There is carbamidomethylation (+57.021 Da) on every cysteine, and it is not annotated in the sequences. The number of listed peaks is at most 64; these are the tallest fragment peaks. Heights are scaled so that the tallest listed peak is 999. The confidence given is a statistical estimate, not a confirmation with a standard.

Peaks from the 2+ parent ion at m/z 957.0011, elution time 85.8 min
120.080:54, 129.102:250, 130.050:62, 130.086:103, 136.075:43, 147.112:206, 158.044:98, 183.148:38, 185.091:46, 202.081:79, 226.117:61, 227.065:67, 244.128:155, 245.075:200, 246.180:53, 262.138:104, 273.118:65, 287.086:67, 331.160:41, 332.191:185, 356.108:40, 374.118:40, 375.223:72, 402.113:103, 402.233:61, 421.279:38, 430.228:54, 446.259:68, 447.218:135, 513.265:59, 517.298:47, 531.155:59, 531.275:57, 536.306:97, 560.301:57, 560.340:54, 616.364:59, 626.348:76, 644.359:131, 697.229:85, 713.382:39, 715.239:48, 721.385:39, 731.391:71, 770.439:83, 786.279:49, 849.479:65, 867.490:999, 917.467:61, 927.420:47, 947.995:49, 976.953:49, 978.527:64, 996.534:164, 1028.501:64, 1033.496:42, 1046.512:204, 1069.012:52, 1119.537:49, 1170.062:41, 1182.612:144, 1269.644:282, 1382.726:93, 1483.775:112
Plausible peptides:
1) KDSVTLSWEPPLIDGGAK, almost certain
PTMs: none
Chemical formula: C86H137N21O28
Calculated monoisotopic mass: 1911.9942 Da
Error: -3.4 ppm
Matched intensity: 69%
Backbone bonds with an ion: 13 of 17
Order taken from the database: K1-D2, P11-L12, G15-A17
Assigned peaks: 129.10 is y(1)-H2O, 130.09 is y(1)-NH3, 147.11 is y(1), 226.12 is b(2)-H2O, 244.13 is b(2), 331.16 is b(3), 332.19 is y(4), 402.23 is a(4), 421.28 is internal PPLI, 430.23 is b(4), 447.22 is y(5), 513.27 is b(5)-H2O, 531.28 is b(5), 536.31 is internal PPLID, 560.30 is y(6), 616.36 is a(6), 626.35 is b(6)-H2O, 644.36 is b(6), 713.38 is b(7)-H2O, 731.39 is b(7), 770.44 is y(8), 849.48 is y(9)-H2O, 867.49 is y(9), 917.47 is b(8), 948.00 is p-H2O(2+), 978.53 is y(10)-H2O, 996.53 is y(10), 1028.50 is b(9)-H2O, 1046.51 is b(9), 1182.61 is y(11), 1269.64 is y(12), 1382.73 is y(13), 1483.78 is y(14)

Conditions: Sample origin: Mus musculus. Recorded for this sample: strain: C57BL/6J; material: quadriceps muscle; extract: multiplexed kinase inhibitor bead enrichment. Enzymatic digestion was performed using trypsin. Instrument: Q Exactive HF; fragmentation: HCD.